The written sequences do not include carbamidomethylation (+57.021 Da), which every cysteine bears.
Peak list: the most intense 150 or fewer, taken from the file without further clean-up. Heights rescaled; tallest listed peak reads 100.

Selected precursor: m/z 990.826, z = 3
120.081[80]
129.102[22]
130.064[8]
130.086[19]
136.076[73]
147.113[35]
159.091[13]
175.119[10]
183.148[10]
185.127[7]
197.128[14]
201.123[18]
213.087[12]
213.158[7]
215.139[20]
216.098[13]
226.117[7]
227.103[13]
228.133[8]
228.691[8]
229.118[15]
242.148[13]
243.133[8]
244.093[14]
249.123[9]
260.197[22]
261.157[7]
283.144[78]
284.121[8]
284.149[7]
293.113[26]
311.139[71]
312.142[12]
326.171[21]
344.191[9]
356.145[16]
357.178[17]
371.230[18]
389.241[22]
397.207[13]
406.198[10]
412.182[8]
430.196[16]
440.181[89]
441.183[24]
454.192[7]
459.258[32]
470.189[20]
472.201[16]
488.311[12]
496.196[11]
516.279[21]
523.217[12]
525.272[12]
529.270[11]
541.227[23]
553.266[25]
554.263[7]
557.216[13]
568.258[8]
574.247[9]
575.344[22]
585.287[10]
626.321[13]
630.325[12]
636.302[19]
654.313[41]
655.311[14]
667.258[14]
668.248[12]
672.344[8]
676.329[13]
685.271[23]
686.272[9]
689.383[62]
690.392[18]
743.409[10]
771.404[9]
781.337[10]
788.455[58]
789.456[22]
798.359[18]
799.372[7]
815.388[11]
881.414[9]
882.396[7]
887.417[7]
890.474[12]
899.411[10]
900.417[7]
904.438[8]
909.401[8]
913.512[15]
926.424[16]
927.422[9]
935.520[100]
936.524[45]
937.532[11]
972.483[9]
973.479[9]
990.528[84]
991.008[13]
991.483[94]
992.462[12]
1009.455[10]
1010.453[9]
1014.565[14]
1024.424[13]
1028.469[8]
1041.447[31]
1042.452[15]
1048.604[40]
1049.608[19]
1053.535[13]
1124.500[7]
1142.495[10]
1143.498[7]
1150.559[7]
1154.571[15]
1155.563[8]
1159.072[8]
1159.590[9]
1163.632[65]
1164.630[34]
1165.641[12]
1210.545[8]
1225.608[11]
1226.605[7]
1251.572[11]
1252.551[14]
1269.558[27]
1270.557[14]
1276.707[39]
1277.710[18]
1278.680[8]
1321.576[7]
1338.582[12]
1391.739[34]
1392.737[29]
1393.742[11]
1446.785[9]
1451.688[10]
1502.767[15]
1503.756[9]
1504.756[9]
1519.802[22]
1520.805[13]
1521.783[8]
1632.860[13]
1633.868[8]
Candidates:
1. FYEITPEENSQLQDLDIFVNSVEIK: 99%
PTMs: none; Monoisotopic mass: 2969.4546 Da; Matched intensity: 62%; Bond coverage: 19 of 24; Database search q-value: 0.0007; Measured neutral mass: 2969.456 Da
Fragment matches: 935.52 = y8 | 440.18 = b3 | 120.08 = immonium F | 283.14 = a2 | 136.08 = immonium Y | 311.14 = b2 | 1163.63 = y10 | 689.38 = y6 | 788.46 = y7 | 936.52 = y8 13C | 654.31 = b5 | 1048.60 = y9 | 1276.71 = y11 | 147.11 = y1 | 1391.74 = y12 | 1164.63 = y10 13C | 459.26 = y8-H2O++ | 1392.74 = y12 13C | 293.11 = YE internal | 553.27 = b4 | 441.18 = b3 13C | 789.46 = y7 13C | 260.20 = y2 | 389.24 = y3 | 575.34 = y5 | 1519.80 = y13 | 129.10 = y1-H2O | 215.14 = IT internal | 470.19 = PEEN internal | 1049.61 = y9 13C | 636.30 = b5-H2O | 130.09 = y1-NH3 | 371.23 = y3-H2O | 690.39 = y6 13C | 201.12 = DL-CO internal | 1277.71 = y11 13C | 357.18 = LQD internal | 356.15 = PEE internal | 472.20 = QDLD internal | 430.20 = NSVE internal | 229.12 = DL internal | 1502.77 = y13-NH3 | 244.09 = EN internal | 197.13 = IT-H2O internal | 655.31 = b5 13C | 242.15 = QL internal | 557.22 = PEENS internal | 1520.81 = y13 13C | 227.10 = PE internal | 626.32 = a5 | 216.10 = SQ internal | 1338.58 = b11 | 1165.64 = y10 13C2 | 488.31 = y4 | 312.14 = b2 13C | 525.27 = a4 | 1393.74 = y12 13C2 | 937.53 = y8 13C2 | 1009.46 = b8 | 1451.69 = b12 | 406.20 = YEI internal | 1010.45 = b8 13C | 412.18 = a3 | 243.13 = EI internal | 1159.07 = y20++ | 284.15 = a2 13C | 1150.56 = y20-NH3++

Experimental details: Enzymatic digestion was performed using trypsin. Tandem mass spectra were obtained on Q Exactive HF by means of HCD fragmentation.